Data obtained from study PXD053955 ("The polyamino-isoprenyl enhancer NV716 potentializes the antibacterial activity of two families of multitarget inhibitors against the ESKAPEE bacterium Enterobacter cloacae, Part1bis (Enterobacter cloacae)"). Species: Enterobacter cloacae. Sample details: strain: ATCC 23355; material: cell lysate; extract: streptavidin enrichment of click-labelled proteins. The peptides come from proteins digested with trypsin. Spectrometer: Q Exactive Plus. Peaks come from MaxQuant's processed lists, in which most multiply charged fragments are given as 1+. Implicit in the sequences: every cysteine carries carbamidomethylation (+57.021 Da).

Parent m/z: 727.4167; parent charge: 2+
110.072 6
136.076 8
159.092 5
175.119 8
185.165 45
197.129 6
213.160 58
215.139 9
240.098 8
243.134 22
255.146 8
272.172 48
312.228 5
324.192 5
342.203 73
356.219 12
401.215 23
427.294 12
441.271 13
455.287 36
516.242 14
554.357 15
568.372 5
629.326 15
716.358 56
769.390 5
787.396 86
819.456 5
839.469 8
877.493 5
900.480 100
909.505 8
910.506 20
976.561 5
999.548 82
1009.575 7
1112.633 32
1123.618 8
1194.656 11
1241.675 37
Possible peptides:
1) VLEIVLASLDEPR | 99%
Mods: none
Formula: C65H112N16O21
Theoretical neutral mass: 1452.8188 Da
Error: +0.0 ppm
Matched intensity: 86%
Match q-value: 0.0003
Order taken from the database: V1-L2
Fragment assignments: 175.119 y1, 185.165 a2, 213.160 b2, 215.139 int LE-28, 243.134 int LE, 255.146 y2-17, 272.172 y2, 324.192 b3-18, 342.203 b3, 356.219 int LEI, 401.215 y3, 427.294 a4, 455.287 b4, 516.242 y4, 554.357 b5, 629.326 y5, 716.358 y6, 769.390 y7-18, 787.396 y7, 900.480 y8, 999.548 y9, 1112.633 y10, 1241.675 y11